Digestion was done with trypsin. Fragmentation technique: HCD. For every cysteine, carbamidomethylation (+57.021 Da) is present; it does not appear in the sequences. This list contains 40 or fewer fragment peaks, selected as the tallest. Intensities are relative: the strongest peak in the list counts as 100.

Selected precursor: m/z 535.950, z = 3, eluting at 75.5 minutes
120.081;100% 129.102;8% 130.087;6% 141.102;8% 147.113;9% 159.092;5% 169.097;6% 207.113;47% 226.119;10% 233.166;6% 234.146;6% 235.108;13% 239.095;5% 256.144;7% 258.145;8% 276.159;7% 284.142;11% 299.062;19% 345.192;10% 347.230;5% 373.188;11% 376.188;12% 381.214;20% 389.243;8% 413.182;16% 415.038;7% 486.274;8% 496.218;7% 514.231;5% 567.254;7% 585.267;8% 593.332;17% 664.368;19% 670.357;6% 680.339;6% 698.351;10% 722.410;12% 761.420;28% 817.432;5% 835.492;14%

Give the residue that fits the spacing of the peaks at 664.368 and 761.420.
The match is proline (P): gap 97.052, residue mass 97.053.

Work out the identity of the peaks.
120.08 → imm F
129.10 → y1-H2O
130.09 → y1-NH3
141.10 → int(PA-CO)
147.11 → y1
159.09 → imm W
169.10 → int(PA)
226.12 → int(PAG)
256.14 → int(PW-CO)
258.15 → y2-H2O
276.16 → y2
284.14 → int(PW)
373.19 → int(FPAG)
381.21 → y7^2
389.24 → y3
413.18 → int(PWE)
486.27 → int(PAGFL)
514.23 → int(PWET)
585.27 → int(PWETA)
593.33 → y5
664.37 → y6
670.36 → a6
680.34 → b6-H2O
698.35 → b6
761.42 → y7

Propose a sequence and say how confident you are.
LPWETAFPAGFLEK (confidence 99%)

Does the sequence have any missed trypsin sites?
No.

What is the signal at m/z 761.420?
That's y7 at m/z 761.420, in other words the last 7 residues (PAGFLEK), charge 1+.

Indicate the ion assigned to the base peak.
The peak at m/z 120.081 is assigned to imm F, which represents the immonium ion of phenylalanine.